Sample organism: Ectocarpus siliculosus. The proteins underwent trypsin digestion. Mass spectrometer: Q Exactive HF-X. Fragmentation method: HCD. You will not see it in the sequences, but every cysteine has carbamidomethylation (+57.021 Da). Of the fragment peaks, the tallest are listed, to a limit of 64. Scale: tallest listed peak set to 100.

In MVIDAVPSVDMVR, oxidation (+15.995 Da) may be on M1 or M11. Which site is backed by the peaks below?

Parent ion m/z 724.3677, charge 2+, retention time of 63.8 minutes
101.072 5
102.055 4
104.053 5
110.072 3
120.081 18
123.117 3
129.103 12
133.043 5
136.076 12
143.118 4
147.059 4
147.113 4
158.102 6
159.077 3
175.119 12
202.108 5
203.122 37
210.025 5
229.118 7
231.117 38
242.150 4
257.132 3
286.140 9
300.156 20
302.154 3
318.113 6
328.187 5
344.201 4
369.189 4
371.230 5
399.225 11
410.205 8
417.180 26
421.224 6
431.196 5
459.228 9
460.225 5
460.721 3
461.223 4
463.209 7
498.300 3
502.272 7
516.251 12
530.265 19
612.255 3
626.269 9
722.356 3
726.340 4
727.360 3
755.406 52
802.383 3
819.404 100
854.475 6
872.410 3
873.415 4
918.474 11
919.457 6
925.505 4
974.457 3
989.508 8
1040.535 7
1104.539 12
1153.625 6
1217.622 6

The observation of b2 at 231.117, b5 at 530.265 and y7 at 819.404 is consistent with M11 and inconsistent with M1. The modified residue is M11: MVIDAVPSVDM(+15.99)VR.

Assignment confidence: 0.99
Labelled peaks: 819.404 = y7 | 755.406 = y7-CH4SO | 231.117 = b2 | 203.122 = a2 | 300.156 = internal IDA | 530.265 = b5 | 175.119 = y1 | 1104.539 = y10 | 399.225 = internal VIDA | 918.474 = y8 | 459.228 = b4 | 286.140 = internal DAV | 410.205 = y7++ | 989.508 = y9 | 229.118 = internal ID | 502.272 = a5 | 1040.535 = y10-CH4SO | 1217.622 = y11 | 854.475 = y8-CH4SO | 1153.625 = y11-CH4SO | 421.224 = y3 | 328.187 = internal VID | 104.053 = imm M | 344.201 = b3 | 802.383 = y7-NH3 | 722.356 = y6